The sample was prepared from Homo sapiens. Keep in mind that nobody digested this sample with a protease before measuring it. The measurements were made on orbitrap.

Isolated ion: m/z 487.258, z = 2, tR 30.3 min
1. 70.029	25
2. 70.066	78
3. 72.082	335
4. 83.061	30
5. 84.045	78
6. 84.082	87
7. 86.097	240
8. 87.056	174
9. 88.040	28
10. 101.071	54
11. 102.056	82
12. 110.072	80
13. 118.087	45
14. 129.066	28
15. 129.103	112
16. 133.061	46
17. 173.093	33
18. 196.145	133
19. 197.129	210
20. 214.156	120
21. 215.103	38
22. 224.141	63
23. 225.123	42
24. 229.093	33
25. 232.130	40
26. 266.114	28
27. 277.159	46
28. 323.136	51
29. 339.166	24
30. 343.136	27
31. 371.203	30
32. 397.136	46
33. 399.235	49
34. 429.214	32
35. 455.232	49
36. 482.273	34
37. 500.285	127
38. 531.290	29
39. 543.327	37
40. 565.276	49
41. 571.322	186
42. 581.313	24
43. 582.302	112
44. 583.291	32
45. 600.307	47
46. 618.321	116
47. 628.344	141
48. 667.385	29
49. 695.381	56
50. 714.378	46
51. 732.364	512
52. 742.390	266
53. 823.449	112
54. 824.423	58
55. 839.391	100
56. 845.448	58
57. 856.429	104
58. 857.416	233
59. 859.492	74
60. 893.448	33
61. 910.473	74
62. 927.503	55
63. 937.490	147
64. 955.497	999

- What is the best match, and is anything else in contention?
  RELTAGNNV 99%

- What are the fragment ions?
  118.087 → y1
232.130 → y2
399.235 → b3
500.285 → b4
571.322 → b5
628.344 → b6
742.390 → b7
856.429 → b8
215.103 → y2-NH3
482.273 → b4-H2O
277.159 → b5-H2O++
543.327 → a5
72.082 → imm V
84.045 → imm E-H2O
86.097 → imm L/I
87.056 → imm N
102.056 → imm E

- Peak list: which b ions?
  b3, b4, b5, b6, b7 and b8.

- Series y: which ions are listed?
  y1 and y2.

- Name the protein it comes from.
  CTTNBP2 N-terminal-like protein (CTTNBP2NL, Q9P2B4), residues 360 to 368.